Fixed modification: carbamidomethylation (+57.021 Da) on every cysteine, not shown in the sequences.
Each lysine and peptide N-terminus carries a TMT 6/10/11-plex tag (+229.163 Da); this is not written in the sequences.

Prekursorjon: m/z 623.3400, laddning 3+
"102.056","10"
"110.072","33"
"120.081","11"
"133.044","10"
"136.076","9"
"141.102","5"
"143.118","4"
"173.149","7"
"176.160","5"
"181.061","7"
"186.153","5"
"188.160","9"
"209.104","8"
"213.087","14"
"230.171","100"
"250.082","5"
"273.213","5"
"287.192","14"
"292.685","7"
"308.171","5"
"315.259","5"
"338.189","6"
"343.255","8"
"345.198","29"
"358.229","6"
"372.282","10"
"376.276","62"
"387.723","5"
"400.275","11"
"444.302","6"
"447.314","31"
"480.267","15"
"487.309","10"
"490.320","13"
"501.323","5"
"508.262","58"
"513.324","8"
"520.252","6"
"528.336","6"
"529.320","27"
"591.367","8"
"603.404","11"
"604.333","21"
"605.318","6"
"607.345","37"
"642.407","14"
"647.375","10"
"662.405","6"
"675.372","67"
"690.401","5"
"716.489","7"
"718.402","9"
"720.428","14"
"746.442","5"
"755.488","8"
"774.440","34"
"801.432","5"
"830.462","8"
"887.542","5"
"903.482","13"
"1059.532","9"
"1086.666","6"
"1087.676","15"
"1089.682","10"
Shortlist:
- LTCAVESSALCAK | 99%
Mods: only the fixed ones; Chemical formula: C73[13C]8H140N18[15N]2O25S2; Monoisotopic mass: 1866.9949 Da; Precursor mass error: +1.7 ppm; Matched intensity: 48%; Cleavages seen: 10 of 12; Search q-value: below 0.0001; Protein: Titin (Ttn, A2ASS6); Location: 34524-34536; Taxon: Mus musculus; Stretches of unproven order: S7-A9
Fragment matches:
ion	m/z
imm. E	102.056
imm. C(cam)	133.044
whole tag	230.171
a1+	315.259
b1+	343.255
y1+	376.276
y5-NH3++	387.723
b2+	444.302
y2+	447.314
b3+	604.333
y3+	607.345
a4+	647.375
b4+	675.372
y4+	720.428
a5+	746.442
b5+	774.440
b6+	903.482
b8-H2O+	1059.532

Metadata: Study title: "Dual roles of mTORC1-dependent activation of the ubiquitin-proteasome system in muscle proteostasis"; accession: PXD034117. organism=Mus musculus. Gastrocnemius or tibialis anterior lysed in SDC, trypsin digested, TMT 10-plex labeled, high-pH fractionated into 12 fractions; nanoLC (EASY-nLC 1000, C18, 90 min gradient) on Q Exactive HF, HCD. Experimental condition: material: skeletal muscle. Digest: trypsin. Spectrometer: Q Exactive HF.